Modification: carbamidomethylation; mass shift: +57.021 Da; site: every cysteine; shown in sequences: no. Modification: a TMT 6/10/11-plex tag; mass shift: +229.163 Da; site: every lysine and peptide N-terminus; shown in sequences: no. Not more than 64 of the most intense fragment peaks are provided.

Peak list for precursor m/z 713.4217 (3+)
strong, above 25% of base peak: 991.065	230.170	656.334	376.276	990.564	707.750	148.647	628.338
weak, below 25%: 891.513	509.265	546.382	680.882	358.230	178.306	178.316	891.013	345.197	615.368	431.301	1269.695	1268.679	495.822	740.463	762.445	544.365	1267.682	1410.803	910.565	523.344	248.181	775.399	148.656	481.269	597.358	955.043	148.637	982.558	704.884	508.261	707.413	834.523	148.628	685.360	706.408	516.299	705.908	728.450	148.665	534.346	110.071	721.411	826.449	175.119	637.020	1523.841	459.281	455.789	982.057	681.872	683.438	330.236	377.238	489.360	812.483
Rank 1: QSAVIGSFEEQKK
Confidence in the match: 99%
Chemical formula: C87[13C]12H163N20[15N]3O28 | Mass error: +3.8 ppm | Bond coverage: 7 of 12 | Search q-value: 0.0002 | Measured neutral mass: 2137.243 Da | Order not fixed by the main ion series: S2-A3, G6-E9, Q11-K12
Identified fragments:
376.276: y1 +K
431.301: y3²⁺ +QK
495.822: y4²⁺ +E
1410.803: y8
705.908: y8²⁺
762.445: y9²⁺ +I
891.013: y12²⁺ +SAV
358.230: b1 +Q
516.299: b3 +SA
615.368: b4 +V
728.450: b5 +I
597.358: b4-H2O
330.236: a1
707.413: prec-H2O³⁺
707.750: prec-NH3³⁺
230.170: whole tag
706.408: y8²⁺ isotope
891.513: y12²⁺ isotope

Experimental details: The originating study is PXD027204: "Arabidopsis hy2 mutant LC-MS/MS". Species of origin: Arabidopsis thaliana. Sample conditions: strain: Col-4; material: seedlings; genotype: wild type; medium: half-strength Murashige and Skoog, 1% sucrose, agar; fraction: 5. The protein sample was treated with trypsin for digestion. How were the spectra acquired? On Orbitrap Fusion Lumos, using HCD.